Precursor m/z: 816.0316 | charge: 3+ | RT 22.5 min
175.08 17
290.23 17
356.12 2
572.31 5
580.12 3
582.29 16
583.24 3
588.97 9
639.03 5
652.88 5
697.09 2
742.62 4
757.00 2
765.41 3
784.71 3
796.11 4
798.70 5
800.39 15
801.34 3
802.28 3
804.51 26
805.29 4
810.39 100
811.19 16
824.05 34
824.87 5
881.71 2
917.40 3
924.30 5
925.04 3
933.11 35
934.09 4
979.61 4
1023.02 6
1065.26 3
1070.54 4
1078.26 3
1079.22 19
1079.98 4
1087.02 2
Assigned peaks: y1 +R 175.08; y2 +D 290.23; y4 +YE 582.29; y7 +GYD 917.40; y12++ 742.62; y13++ +Y 824.05; y14++ +D 881.71; b7 800.39; b10++ +YGR 588.97; b11++ +Q 652.88; b13++ +PQ 765.41; b16++ +GYD 933.11; b18++ +YE 1079.22; parent-H2O+++ 810.39; y4 isotope 583.24; b7 isotope 801.34
Best candidate: QQQSGRDYGRQPQGYDYEDR 99%
Modified residues: none | Elemental formula: C101H148N34O38 | Theoretical neutral mass: 2445.0694 Da | Bonds covered: 9 of 19 | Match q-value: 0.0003 | Precursor neutral mass: 2445.073 Da | Residues whose order the peaks leave open: Q1-R6, G9-R10, P12-Q13, G14-D16, Y17-E18

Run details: Species in the dataset: Rhizobium sp. Leaf68 and Sphingomonas sp. Leaf257. Protein cleavage by trypsin. Precursors were fragmented using HCD; instrument: Orbitrap Fusion. Fragment m/z values are accurate only to about 0.5.